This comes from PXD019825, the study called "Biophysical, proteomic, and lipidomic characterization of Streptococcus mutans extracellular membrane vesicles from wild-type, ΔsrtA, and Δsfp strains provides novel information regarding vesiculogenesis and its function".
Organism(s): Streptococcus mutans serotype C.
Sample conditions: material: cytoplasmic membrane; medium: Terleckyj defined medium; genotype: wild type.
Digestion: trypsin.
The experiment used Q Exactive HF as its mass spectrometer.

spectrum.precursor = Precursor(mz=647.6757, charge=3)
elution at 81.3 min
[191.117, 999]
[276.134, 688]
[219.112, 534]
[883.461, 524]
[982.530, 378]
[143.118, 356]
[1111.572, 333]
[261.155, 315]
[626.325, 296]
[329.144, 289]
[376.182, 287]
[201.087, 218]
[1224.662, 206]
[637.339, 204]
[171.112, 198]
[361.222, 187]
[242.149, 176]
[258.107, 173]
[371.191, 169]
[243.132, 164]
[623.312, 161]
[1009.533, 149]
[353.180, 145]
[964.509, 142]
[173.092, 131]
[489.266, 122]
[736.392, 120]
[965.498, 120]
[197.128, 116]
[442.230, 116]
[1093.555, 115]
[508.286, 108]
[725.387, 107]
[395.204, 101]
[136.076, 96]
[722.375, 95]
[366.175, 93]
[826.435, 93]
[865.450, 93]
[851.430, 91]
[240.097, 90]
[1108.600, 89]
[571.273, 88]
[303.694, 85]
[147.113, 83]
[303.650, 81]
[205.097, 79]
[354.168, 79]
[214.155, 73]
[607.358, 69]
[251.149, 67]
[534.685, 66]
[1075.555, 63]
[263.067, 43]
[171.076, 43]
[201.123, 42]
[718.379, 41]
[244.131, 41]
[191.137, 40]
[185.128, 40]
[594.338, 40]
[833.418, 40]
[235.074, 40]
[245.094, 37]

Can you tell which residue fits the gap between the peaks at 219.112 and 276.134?
The residue matching the gap of 57.022 is glycine (G), residue mass 57.021.

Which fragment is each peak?
internal GI-CO (143.12), y(1) (147.11), internal GI (171.11), internal AE-CO (173.09), internal IA (185.13), a(2) (191.12), internal AE (201.09), internal TV (201.12), internal FG (205.10), internal QL-CO (214.16), b(2) (219.11), internal EQ-H2O (240.10), internal QL (242.15), internal LE (243.13), y(2)-NH3 (244.13), internal HI (251.15), internal EQ (258.11), y(2) (261.16), b(3) (276.13), internal AEQ (329.14), internal EQL-H2O (353.18), internal HIN[Deamidated] (366.18), internal EQL (371.19), y(3) (376.18), internal GTVH (395.20), y(8)++ (442.23), y(4) (489.27), y(5) (626.33), y(6) (725.39), y(7) (826.44), y(8)-H2O (865.45), y(8) (883.46), y(9)-H2O (964.51), y(9)-NH3 (965.50), y(9) (982.53), y(10)-H2O (1093.56), y(10) (1111.57), y(11) (1224.66)

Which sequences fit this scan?
AFGIAEQLEVGTVHIN[Deamidated]NK
Certainty: 95%

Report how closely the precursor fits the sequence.
theoretical_mz=647.6741; error=+2.5 ppm.

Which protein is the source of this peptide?
NADP-dependent glyceraldehyde-3-phosphate dehydrogenase (gapN, Q59931), residues 417 to 434.